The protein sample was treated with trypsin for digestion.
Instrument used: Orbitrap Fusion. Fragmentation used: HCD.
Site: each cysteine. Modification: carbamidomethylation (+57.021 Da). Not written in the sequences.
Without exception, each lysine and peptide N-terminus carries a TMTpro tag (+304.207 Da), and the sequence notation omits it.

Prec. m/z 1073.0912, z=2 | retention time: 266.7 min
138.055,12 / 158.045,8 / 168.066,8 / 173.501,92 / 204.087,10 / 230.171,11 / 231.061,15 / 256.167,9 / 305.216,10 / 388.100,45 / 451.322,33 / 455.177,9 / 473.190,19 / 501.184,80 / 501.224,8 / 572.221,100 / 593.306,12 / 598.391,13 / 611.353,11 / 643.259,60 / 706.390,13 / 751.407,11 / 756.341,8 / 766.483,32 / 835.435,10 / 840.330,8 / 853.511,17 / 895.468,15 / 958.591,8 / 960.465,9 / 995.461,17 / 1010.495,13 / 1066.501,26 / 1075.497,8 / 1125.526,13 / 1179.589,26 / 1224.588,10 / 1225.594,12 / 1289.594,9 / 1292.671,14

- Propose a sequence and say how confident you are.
  1. GCALQ[Deamidated]CAILSPAFK - 99%

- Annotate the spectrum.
  305.216 = cleaved tag, 451.322 = y1, 593.306 = b3, 598.391 = y2, 706.390 = b4, 766.483 = y4, 835.435 = b5, 853.511 = y5, 995.461 = b6, 1066.501 = b7, 1179.589 = b8, 1292.671 = b9

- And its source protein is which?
  Heat shock 70 kDa protein 4L (Hspa4l, P48722), residues 375 to 388 (not unique: other genes encoding it, 2).

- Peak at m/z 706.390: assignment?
  The peak at m/z 706.390 is the ion b4, which here means the first 4 residues (GCAL), charge 1+.

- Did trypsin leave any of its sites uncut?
  The peptide contains none.